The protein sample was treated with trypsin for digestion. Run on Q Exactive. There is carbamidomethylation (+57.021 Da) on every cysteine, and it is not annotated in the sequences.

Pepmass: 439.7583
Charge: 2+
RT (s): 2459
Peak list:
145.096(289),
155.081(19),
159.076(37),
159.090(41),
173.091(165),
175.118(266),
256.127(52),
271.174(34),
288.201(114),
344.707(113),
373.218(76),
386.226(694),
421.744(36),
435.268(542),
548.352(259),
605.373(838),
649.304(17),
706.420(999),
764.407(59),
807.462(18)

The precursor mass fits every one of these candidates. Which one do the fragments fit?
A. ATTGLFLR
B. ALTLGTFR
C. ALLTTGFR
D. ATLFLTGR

ATTGLFLR, choice A. Matched ions (b and y): 8 for A, 2 for B, 2 for C and 4 for D.

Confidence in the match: very high
Interpreted peaks: 706.420 y6; 605.373 y5; 435.268 y3; 145.096 a2; 175.118 y1; 548.352 y4; 173.091 b2; 288.201 y2; 344.707 y6-H2O++; 256.127 b3-H2O; 159.076 int. TG; 271.174 y2-NH3; 155.081 b2-H2O; 807.462 y7